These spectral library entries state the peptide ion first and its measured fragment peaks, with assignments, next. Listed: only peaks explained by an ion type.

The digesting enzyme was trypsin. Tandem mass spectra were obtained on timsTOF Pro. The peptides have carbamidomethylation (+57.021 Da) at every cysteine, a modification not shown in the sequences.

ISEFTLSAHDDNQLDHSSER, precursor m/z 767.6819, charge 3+
465.197 3 internal SEFT
477.218 3 y8-H2O^2
478.222 11 y4
615.284 14 y5
673.346 3 b6-H2O
729.988 19 y19^3
730.310 27 y6
753.816 7 y13-NH3^2
762.328 10 y13^2
843.393 9 y7
1085.474 10 y19-H2O^2
1315.537 12 y11
1452.607 40 y12
1592.659 9 y14-H2O
1610.667 54 y14
1706.739 7 y15-NH3
1723.756 24 y15
1806.777 6 b16-NH3
1824.802 41 y16
1971.869 48 y17
2082.905 36 y18-H2O
2100.918 56 y18
2169.931 7 y19-H2O
2187.943 66 y19
2301.034 100 prec
Match confidence: 99%

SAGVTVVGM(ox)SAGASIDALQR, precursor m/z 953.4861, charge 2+
303.173 2 y2
315.165 2 b4
398.201 6 b5-H2O
416.208 3 b5
416.257 4 y3
487.294 7 y4
497.269 20 b6-H2O
515.278 20 b6
586.352 5 a7
596.338 13 b7-H2O
602.322 7 y5
614.346 19 b7
653.355 2 b8-H2O
671.368 6 b8
696.349 5 y14^2
715.410 5 y6
800.394 2 b9-H2O
802.438 15 y7
818.403 7 b9
873.474 6 y8
874.444 4 y18^2
905.431 5 b10
930.495 22 y9
944.479 4 prec-H2O^2
958.465 5 b11-H2O
976.478 5 b11
1001.534 11 y10
1088.566 14 y11
1228.627 1 y13-CH4SO
1229.631 2 y13-CH4SO M+1
1235.591 2 y12
1236.597 2 y12 M+1
1292.619 30 y13
1391.688 16 y14
1490.756 9 y15
1527.808 2 y16-CH4SO
1591.815 5 y16
1690.895 2 y17
1905.961 100 prec
Match confidence: 99%

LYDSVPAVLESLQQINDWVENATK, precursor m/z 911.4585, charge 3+
279.095 5 internal YD
392.176 7 b3
461.200 21 b4-H2O
479.207 5 b4
510.292 6 internal PAVLE
560.266 33 b5-H2O
562.277 24 y5
578.276 36 b5
595.297 6 y10^2
650.807 6 y11-NH3^2
714.347 9 y12-H2O^2
746.370 8 b7
771.383 8 y13-NH3^2
823.410 6 y14^2
827.420 10 b8-H2O
845.435 12 b8
847.426 17 y7
958.519 12 b9
962.454 21 y8
1076.491 59 y9
1189.583 21 y10
1317.637 14 y11
1887.930 22 y16
2137.060 36 y19-H2O
2155.088 100 y19
2456.203 11 y22
Match confidence: 99%